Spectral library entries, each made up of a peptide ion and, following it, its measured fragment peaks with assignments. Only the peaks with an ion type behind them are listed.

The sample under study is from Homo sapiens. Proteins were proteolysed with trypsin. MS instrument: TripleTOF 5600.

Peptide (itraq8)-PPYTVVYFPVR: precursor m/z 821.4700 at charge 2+
136.076 8 imm Y
175.122 8 y1
305.212 27 intact tag
354.219 18 y3-NH3
371.243 20 y3
518.314 17 y4
681.376 35 y5
780.443 64 y6
879.509 31 y7
980.550 6 y8
1240.663 17 y10
1641.941 100 p
Conf.: very strong